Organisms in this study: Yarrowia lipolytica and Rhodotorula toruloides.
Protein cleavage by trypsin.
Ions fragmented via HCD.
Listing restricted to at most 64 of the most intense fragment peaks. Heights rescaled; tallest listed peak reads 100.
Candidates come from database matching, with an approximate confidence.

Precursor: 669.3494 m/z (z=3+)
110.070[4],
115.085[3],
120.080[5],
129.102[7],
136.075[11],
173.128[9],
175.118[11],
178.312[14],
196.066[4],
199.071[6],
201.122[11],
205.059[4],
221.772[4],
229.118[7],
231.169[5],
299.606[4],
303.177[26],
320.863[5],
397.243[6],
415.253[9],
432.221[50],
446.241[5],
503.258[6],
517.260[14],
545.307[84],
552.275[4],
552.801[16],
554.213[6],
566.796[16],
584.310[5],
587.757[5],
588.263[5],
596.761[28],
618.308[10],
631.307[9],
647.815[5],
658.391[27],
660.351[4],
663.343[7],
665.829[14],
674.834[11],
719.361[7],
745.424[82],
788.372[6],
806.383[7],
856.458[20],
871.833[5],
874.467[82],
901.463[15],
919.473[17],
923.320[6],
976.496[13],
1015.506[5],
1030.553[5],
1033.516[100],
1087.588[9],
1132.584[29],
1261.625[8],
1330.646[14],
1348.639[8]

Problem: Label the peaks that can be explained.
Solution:
175.12  y1
303.18  y2
432.22  y3
545.31  y4
658.39  y5
745.42  y6
874.47  y7
1030.55  y9
1087.59  y10
618.31  b5
719.36  b6
806.38  b7
919.47  b8
976.50  b9
1033.52  b10
517.26  b10^2
1132.58  b11
566.80  b11^2
1261.63  b12
674.83  b13^2
856.46  y7-H2O
788.37  b7-H2O
901.46  b8-H2O
1015.51  b10-H2O
1330.65  b13-H2O
665.83  b13-H2O^2
663.34  precursor-H2O^3
229.12  VE internal
110.07  immonium H
120.08  immonium F
136.08  immonium Y

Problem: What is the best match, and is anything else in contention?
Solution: YFVHATSLGGVESLIEQR, probability 0.99